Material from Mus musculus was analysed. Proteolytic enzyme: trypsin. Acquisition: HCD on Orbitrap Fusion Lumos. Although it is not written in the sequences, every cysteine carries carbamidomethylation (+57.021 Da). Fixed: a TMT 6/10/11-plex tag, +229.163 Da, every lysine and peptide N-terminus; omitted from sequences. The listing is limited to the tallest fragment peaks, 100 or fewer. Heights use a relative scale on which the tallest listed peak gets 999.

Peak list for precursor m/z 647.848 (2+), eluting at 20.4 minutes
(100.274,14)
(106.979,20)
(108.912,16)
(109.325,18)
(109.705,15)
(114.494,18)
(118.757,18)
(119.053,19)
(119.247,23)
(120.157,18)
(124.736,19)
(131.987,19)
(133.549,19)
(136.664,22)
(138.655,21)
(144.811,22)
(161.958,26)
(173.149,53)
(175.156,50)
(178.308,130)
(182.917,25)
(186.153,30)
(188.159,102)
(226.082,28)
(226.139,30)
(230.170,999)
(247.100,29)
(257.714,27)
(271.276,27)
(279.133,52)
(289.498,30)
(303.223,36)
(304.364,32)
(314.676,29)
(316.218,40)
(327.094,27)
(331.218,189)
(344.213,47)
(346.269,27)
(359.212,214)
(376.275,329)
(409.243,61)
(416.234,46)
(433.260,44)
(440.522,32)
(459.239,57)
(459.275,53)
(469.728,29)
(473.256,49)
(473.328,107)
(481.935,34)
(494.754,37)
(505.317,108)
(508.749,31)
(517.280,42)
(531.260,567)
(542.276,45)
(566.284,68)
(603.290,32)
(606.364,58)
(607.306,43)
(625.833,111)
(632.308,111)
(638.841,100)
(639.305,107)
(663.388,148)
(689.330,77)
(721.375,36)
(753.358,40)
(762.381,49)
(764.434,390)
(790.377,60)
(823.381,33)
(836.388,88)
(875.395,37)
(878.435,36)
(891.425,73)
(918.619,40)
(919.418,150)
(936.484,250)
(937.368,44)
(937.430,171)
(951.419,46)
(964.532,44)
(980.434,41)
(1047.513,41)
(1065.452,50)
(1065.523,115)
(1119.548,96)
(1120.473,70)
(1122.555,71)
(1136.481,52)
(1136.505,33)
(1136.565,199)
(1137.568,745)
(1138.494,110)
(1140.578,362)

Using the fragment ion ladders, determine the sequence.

Precursor neutral mass is 1293.681 Da (m/z 647.848, charge state 2+).

y-ion ladder, read starting at the C-terminus, from H2O plus a proton (19.018):
y1 376.275: +357.257 = K(+229.16)
y2 505.317: +129.042 = E
y3 606.364: +101.047 = T
y4 663.388: +57.024 = G
y5 764.434: +101.046 = T
y7 936.484: +172.050 = a gap that may be D + G (this step gives no order)
From the last y ion up to MH+: 358.20 = E with the terminal +229.16

From a start of one proton (1.007), the b ions read from the N-terminal end:
b1 359.212: +358.205 = E with the terminal +229.16
b2 416.234: +57.022 = G
b3 531.260: +115.026 = D
b4 632.308: +101.048 = T
b5 689.330: +57.022 = G
b6 790.377: +101.047 = T
b7 919.418: +129.041 = E
MH+ minus water minus the last b ion: 357.26 = K(+229.16)

The peptide in the match is EGDTGTEK, at 1293.682 Da by calculation.

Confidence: 0.99
Peak labels: 230.170 is cleaved tag, 331.218 is a1, 359.212 is b1, 376.275 is y1, 416.234 is b2, 505.317 is y2, 531.260 is b3, 606.364 is y3, 632.308 is b4, 638.841 is precursor-H2O^2, 663.388 is y4, 689.330 is b5, 762.381 is a6, 764.434 is y5, 790.377 is b6, 891.425 is a7, 919.418 is b7, 936.484 is y7